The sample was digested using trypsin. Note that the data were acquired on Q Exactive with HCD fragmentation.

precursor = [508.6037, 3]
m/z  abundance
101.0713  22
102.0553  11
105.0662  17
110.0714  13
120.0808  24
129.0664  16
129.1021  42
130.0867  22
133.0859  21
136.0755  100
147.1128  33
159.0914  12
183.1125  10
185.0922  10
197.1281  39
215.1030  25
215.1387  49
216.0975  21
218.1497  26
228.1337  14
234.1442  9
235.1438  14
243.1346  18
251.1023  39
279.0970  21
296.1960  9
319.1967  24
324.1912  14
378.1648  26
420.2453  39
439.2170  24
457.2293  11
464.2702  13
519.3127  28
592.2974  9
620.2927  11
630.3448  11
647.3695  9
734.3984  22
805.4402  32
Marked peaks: 147.1128 = y(1), 218.1497 = y(2), 319.1967 = y(3), 420.2453 = y(4), 519.3127 = y(5), 647.3695 = y(6), 324.1912 = y(6) 2+, 734.3984 = y(7), 805.4402 = y(8), 243.1346 = b(2), 457.2293 = b(4), 620.2927 = b(5), 129.1021 = y(1)-H2O, 130.0867 = y(1)-NH3, 630.3448 = y(6)-NH3, 439.2170 = b(4)-H2O, 102.0553 = a(1), 215.1387 = a(2), 592.2974 = a(5), 215.1030 = internal VD, 216.0975 = internal SQ, 228.1337 = internal QV, 251.1023 = internal DY-CO, 279.0970 = internal DY, 378.1648 = internal VDY, 101.0713 = imm Q, 136.0755 = imm Y
Best match: EIVDYVASQVTTAK (confident, 99%)
Modifications: none
Formula: C67H110N16O24
Theoretical neutral mass: 1522.7879 Da
Mass error: +0.9 ppm
Cleavages seen: 11 of 13
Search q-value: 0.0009
Order not fixed by the main ion series: E1-I2, V3-D4